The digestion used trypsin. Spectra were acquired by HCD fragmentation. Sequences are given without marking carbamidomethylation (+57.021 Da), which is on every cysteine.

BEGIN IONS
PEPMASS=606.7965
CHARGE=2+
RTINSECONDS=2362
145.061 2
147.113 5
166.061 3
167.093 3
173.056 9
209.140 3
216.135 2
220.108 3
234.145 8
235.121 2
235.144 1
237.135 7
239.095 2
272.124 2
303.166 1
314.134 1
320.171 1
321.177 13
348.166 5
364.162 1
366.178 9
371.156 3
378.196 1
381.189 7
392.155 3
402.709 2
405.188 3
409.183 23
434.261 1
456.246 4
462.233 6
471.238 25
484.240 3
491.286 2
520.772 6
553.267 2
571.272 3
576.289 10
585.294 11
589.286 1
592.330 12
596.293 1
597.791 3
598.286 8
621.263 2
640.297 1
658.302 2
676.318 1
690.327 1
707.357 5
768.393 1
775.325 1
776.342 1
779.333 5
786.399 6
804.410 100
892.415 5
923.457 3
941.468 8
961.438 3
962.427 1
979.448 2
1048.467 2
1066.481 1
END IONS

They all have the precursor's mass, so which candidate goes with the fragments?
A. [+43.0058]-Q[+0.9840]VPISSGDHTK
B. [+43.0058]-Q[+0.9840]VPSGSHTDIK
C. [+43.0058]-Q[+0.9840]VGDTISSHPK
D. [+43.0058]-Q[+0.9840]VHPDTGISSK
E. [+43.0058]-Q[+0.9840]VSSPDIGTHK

D, namely [+43.0058]-Q[+0.9840]VHPDTGISSK. Matched ions (b and y): 7 for A, 7 for B, 8 for C, 20 for D and 7 for E.

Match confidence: very strong
Fragment ions:
- 147.11: y1 +K
- 234.15: y2 +S
- 321.18: y3 +S
- 434.26: y4 +I
- 491.29: y5 +G
- 592.33: y6 +T
- 707.36: y7 +D
- 804.41: y8 +P
- 402.71: y8^2
- 941.47: y9 +H
- 471.24: y9^2
- 520.77: y10^2 +V
- 173.06: b1 +[+43.0058]-Q[+0.9840]
- 272.12: b2 +V
- 409.18: b3 +H
- 621.26: b5 +PD
- 779.33: b7 +TG
- 892.42: b8 +I
- 979.45: b9 +S
- 1066.48: b10 +S
- 216.14: y2-18
- 303.17: y3-18
- 690.33: y7-17
- 786.40: y8-18
- 923.46: y9-18
- 462.23: y9-18^2
- 392.16: b3-17
- 961.44: b9-18
- 962.43: b9-17
- 1048.47: b10-18
- 145.06: a1
- 381.19: a3
- 597.79: precursor-18^2
- 598.29: precursor-17^2
- 209.14: internal VH-28
- 235.12: internal HP
- 237.14: internal VH
- 314.13: internal PDT
- 371.16: internal PDTG
- 484.24: internal PDTGI
- 571.27: internal PDTGIS